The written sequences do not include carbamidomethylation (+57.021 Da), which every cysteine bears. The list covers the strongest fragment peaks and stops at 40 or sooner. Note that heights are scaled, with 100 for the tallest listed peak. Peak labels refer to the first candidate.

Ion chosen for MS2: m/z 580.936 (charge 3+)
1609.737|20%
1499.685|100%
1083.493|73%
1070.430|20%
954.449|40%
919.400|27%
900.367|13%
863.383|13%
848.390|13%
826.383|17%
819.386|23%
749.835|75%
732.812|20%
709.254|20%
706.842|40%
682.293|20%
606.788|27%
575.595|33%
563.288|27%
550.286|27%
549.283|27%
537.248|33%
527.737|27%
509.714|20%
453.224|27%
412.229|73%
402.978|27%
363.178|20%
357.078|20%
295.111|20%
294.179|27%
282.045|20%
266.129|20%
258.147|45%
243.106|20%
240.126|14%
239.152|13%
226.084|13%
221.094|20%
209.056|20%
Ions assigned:
- b2-NH3, 226.084
- b2, 243.106
- y2-NH3, 258.147
- y3, 412.229
- y4, 549.283
- y12²⁺, 749.835
- y7, 954.449
- y8, 1083.493
- y13-NH3, 1609.737
Proposed peptides:
  NQSAEKEEFEHHQK: 90%
Chemical formula: C73H109N23O27
Matched intensity: 34%
Bond coverage: 5 of 13
Order not shown by the fragments: N1-Q2, S3-K6, E8-E10, H12-K14

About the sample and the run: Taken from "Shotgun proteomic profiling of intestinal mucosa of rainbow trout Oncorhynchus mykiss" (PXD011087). Sample origin: Oncorhynchus mykiss. Rainbow trout were bath-exposed to Yersinia ruckeri biotype 1 (CSF007-82) or biotype 2 (A7959-11), or mock-exposed to sterile broth, and the posterior intestinal mucosa was sampled to profile proteome changes. Pools of three fish form three biological replicates per group; these runs are the information-dependent acquisition runs at 3 days post exposure. The sample: material: posterior intestinal mucosa; treatment: Yersinia ruckeri biotype 2 (A7959-11) bath exposure; time: 3 days post exposure; extract: FASP tryptic digest. Digestion protease: trypsin. Acquisition was done on TripleTOF 5600.